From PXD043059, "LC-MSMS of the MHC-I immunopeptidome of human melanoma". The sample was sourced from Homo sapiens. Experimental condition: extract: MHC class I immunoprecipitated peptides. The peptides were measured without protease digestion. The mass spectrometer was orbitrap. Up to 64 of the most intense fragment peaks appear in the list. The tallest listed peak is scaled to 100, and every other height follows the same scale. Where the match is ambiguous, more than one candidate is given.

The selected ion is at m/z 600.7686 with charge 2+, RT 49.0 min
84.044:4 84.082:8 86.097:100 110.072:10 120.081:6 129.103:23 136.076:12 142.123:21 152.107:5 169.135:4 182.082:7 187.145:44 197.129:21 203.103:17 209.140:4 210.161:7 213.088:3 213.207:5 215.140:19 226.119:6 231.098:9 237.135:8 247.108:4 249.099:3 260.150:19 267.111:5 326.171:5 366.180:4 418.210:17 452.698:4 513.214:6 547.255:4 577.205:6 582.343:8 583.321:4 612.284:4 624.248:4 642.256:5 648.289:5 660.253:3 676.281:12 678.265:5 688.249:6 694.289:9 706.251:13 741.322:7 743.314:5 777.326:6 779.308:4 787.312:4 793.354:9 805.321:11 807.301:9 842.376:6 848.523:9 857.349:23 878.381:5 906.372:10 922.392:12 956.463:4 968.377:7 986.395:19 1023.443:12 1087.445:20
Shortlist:
1) ITEYM[Oxidation]EHVY - very high, 99%
PTMs: oxidation on M5 | Precursor error: +4.8 ppm | Bond coverage: 7 of 8 | Measured neutral mass: 1199.523 Da | Residues whose order the peaks leave open: H7-V8
Fragment matches:
84.044 4 imm(E-H2O)
84.082 8 unknown
86.097 100 imm(L/I)
110.072 10 imm(H)
120.081 6 unknown
129.103 23 unknown
136.076 12 imm(Y)
142.123 21 unknown
152.107 5 unknown
169.135 4 unknown
182.082 7 y1
187.145 44 a2
197.129 21 b2-H2O
203.103 17 internal TE-CO
209.140 4 internal HV-CO
210.161 7 unknown
213.088 3 internal TE-H2O
213.207 5 unknown
215.140 19 b2
226.119 6 unknown
231.098 9 internal TE
237.135 8 internal HV
247.108 4 unknown
249.099 3 internal EH-H2O
260.150 19 unknown
267.111 5 internal EH
326.171 5 b3-H2O
366.180 4 internal EHV
418.210 17 y3
452.698 4 unknown
513.214 6 internal M[Oxidation]EHV
547.255 4 y4
577.205 6 internal YM[Oxidation]EH
582.343 8 unknown
583.321 4 unknown
612.284 4 unknown
624.248 4 unknown
642.256 5 unknown
648.289 5 unknown
660.253 3 unknown
676.281 12 y5-H2O
678.265 5 unknown
688.249 6 unknown
694.289 9 y5
706.251 13 unknown
741.322 7 unknown
743.314 5 unknown
777.326 6 unknown
779.308 4 unknown
787.312 4 unknown
793.354 9 y6-CH4SO
805.321 11 unknown
807.301 9 unknown
842.376 6 unknown
848.523 9 unknown
857.349 23 y6
878.381 5 unknown
906.372 10 unknown
922.392 12 y7-CH4SO
956.463 4 unknown
968.377 7 y7-H2O
986.395 19 y7
1023.443 12 y8-CH4SO
1087.445 20 y8